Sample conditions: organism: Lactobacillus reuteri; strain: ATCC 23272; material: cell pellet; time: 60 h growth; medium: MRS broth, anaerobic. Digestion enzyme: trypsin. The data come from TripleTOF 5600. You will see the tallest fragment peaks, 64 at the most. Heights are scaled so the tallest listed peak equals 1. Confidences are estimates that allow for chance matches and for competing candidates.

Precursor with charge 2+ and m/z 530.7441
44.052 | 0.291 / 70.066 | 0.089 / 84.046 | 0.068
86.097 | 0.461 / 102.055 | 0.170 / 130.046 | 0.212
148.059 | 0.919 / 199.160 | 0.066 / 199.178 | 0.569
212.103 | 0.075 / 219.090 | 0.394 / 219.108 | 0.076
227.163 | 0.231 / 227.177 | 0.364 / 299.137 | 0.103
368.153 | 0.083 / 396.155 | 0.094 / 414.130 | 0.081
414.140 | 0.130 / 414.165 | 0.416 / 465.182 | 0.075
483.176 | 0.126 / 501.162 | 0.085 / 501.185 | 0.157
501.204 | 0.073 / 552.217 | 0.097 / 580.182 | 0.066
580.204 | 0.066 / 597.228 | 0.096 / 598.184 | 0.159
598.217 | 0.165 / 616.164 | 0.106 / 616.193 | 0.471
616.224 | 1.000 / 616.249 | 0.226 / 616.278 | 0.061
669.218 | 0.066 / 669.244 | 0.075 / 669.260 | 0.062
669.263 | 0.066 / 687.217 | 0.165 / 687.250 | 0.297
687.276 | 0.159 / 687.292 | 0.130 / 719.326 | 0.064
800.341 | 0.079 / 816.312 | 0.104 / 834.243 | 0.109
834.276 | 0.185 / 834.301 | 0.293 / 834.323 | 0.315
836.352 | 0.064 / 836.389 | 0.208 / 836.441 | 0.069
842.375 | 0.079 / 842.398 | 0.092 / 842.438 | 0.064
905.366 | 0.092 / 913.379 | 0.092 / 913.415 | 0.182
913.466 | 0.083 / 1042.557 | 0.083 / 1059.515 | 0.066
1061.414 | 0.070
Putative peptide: ILPGGSDSDAE - 0.90
Mods: none | Elemental formula: C43H69N11O20 | Backbone bonds with an ion: 3 of 10 | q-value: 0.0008 | Species: Limosilactobacillus reuteri | Residues the ladder does not order: P3-D9
Ions assigned:
y1 +E 148.059
y2 +A 219.090
y9 834.301
b2 +IL 227.177
b9 842.398
b10 +A 913.415
y1-18 130.046
y9-18 816.312
a2 199.178
int PGG 212.103
int PGGS 299.137
int PGGSDS 501.185
Imm-P 70.066
Imm-E-18 84.046
Imm-L/I 86.097
Imm-E 102.055